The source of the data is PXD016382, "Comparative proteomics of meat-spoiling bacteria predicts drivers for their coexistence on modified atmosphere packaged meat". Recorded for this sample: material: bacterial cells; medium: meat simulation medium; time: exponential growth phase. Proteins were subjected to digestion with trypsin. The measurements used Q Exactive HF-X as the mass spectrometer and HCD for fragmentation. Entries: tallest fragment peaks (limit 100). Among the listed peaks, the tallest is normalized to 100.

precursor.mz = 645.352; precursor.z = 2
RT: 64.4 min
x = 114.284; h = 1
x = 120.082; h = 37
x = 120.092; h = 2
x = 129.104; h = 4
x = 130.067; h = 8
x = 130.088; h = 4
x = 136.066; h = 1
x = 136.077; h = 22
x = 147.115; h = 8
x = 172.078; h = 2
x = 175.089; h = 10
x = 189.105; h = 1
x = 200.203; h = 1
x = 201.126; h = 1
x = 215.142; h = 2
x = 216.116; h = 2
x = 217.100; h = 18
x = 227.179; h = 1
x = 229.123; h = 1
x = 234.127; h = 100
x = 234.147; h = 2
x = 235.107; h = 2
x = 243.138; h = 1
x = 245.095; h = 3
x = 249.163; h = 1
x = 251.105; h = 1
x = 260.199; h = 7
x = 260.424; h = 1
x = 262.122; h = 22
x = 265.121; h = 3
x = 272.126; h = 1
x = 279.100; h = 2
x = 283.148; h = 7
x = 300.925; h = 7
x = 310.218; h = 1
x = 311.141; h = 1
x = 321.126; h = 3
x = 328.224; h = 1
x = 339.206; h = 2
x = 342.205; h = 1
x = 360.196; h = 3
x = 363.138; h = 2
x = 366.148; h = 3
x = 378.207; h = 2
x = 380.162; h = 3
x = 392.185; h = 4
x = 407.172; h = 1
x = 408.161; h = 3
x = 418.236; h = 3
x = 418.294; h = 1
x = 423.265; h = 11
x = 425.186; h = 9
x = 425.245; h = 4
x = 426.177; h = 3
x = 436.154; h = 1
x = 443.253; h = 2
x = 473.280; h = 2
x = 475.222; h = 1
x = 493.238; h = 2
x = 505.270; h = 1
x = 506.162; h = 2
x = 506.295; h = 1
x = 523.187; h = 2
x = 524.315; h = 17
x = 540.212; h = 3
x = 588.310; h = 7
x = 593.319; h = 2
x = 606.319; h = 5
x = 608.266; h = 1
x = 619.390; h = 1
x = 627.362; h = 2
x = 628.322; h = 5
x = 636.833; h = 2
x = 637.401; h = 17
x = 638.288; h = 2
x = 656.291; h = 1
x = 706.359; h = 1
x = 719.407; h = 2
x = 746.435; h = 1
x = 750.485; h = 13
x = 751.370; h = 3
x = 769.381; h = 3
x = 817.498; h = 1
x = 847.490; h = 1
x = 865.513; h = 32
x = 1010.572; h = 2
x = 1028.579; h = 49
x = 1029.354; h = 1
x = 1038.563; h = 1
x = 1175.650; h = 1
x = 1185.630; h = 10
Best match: NFYDILTYLK (0.99)
Calculated monoisotopic mass: 1288.6703 Da | Bonds covered: 9 of 9 | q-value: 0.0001 | Taxon: Leuconostoc gasicomitatum | Observed mass: 1288.689 Da | Residues whose order the peaks leave open: none
Peak identities: imm. F = 120.08, y1-H2O+ = 129.10, y1-NH3+ = 130.09, imm. Y = 136.08, y1+ = 147.12, DI-CO internal = 201.13, LT internal = 215.14, IL internal = 227.18, DI internal = 229.12, a2+ = 234.13, b2-NH3+ = 245.10, YD-CO internal = 251.11, y2+ = 260.20, b2+ = 262.12, TY internal = 265.12, YD internal = 279.10, FY-CO internal = 283.15, ILT-H2O internal = 310.22, FY internal = 311.14, ILT internal = 328.22, DIL internal = 342.21, LTY-H2O internal = 360.20, LTY internal = 378.21, YDI internal = 392.19, b3-H2O+ = 407.17, b3-NH3+ = 408.16, y3+ = 423.27, b3+ = 425.19, DILT internal = 443.25, YDIL internal = 505.27, b4-NH3+ = 523.19, y4+ = 524.32, b4+ = 540.21, y5-H2O+ = 619.39, precursor-NH3++ = 636.83, y5+ = 637.40, y6+ = 750.49, y7+ = 865.51, y8-H2O+ = 1010.57, y8+ = 1028.58, y9+ = 1175.65